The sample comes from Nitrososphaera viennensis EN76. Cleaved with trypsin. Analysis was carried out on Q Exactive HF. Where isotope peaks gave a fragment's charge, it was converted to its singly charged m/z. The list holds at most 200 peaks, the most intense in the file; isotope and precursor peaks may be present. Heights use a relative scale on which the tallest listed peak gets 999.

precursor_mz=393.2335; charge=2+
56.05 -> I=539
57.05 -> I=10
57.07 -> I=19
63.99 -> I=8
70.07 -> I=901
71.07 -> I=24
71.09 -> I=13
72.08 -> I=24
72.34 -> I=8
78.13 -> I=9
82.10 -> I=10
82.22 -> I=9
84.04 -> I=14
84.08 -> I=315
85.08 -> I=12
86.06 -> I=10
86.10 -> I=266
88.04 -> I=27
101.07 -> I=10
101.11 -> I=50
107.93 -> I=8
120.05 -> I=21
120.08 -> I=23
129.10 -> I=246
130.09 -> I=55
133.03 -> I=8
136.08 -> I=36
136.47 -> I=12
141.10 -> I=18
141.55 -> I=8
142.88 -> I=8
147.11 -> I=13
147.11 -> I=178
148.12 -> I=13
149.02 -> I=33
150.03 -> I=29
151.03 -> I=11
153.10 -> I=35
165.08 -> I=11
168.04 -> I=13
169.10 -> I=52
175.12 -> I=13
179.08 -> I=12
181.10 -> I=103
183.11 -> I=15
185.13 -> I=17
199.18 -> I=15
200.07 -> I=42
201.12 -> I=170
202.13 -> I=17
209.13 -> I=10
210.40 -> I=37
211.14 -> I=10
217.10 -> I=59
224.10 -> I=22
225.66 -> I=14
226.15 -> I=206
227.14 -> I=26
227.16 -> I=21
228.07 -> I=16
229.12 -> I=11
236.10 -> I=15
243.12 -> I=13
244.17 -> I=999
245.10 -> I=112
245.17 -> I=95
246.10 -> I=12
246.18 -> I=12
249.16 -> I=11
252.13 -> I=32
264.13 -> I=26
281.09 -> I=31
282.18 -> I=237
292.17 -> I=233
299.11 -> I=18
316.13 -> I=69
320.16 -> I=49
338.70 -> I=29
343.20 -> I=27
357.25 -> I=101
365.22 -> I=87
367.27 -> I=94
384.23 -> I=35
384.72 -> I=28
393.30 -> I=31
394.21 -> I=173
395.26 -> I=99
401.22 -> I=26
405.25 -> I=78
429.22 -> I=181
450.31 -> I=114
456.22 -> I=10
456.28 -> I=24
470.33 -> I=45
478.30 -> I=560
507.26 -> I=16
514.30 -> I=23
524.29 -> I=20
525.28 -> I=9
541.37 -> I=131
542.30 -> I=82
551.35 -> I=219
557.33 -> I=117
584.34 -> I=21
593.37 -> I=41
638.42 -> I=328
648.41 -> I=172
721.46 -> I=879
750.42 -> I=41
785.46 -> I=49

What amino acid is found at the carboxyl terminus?
Lysine (K).

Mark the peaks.
70.07 Imm-P, 71.07 Imm-P M+1, 84.08 Imm-K-NH3, 85.08 Imm-K-NH3 M+1, 86.10 Imm-L/I, 101.11 Imm-K, 120.05 a1, 129.10 y1-H2O, 130.09 y1-NH3, 147.11 y1, 148.12 y1 M+1, 181.10 b2-CH4SO, 217.10 a2, 226.15 y2-H2O, 227.14 y2-NH3, 227.16 y2-H2O M+1, 244.17 y2, 245.10 b2, 245.17 y2 M+1, 246.10 b2 M+1, 252.13 b3-CH4SO, 282.18 int. PAL, 316.13 b3, 357.25 y3, 365.22 b4-CH4SO, 384.23 prec-H2O^2, 384.72 prec-NH3^2, 395.26 int. PALI, 401.22 a4, 429.22 b4, 470.33 y4, 478.30 b5-CH4SO, 514.30 a5, 524.29 b5-H2O, 541.37 y5, 542.30 b5, 638.42 y6, 785.46 prec

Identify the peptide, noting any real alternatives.
M(ox)PALIPK
Match confidence: almost certain, 99%
Also possible: none found

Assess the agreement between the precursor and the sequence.
Expected m/z 393.2331; deviation +1.0 ppm.